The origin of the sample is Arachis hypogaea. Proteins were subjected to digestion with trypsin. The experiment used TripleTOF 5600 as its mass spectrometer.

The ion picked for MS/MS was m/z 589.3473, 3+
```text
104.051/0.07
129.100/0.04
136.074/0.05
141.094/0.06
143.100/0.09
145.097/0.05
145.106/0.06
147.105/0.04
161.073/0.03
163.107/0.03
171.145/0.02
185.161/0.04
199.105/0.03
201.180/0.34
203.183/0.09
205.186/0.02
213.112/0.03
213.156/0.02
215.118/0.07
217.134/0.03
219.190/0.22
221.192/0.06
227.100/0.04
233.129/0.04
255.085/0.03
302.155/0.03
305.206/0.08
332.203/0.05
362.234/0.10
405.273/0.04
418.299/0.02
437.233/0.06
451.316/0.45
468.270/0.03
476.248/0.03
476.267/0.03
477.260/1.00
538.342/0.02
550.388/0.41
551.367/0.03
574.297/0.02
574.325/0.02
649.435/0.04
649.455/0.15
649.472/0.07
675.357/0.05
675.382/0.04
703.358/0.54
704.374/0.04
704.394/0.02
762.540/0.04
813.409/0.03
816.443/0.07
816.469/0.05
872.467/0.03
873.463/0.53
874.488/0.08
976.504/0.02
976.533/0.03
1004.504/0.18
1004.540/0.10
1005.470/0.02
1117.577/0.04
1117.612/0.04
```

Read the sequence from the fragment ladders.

Precursor m/z 589.3473, charge 3+, neutral mass 1765.020 Da.

From the C-terminus, the y series, with water plus one proton (19.018) as its origin:
y1 451.316: +432.298 = K(+304.21)
y2 550.388: +99.072 = V
y3 649.455: +99.067 = V
y4 762.540: +113.085 = L/I
What is left from the last y ion to MH+: 1003.49 = a gap of unknown composition

The b-ion series, read from the N-terminus, with a start of 1.007 (one proton):
b1 362.234: +361.227 = G with the terminal +304.21
b2 477.260: +115.026 = D
b4 703.358: +226.098 = possibly E + P (order not shown)
b5 816.443: +113.085 = L/I
b6 873.463: +57.020 = G
b7 1004.504: +131.041 = M

Partial sequence: [+304.2054]-GD<gap 226.098>LGMLVVK[+304.2054]. L is written for L/I.

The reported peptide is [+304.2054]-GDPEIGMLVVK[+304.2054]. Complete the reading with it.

- PE: calculated 226.095, observed 226.098
The peptide's calculated mass is 1765.027 Da.

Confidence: very high, 99%
Assignments:
ion	m/z
imm. M	104.051
int IGM	302.155
b1	362.234
y1	451.316
b2	477.260
y2	550.388
y3	649.455
b4	703.358
y4	762.540
b5	816.443
b6	873.463
a7	976.504
b7	1004.504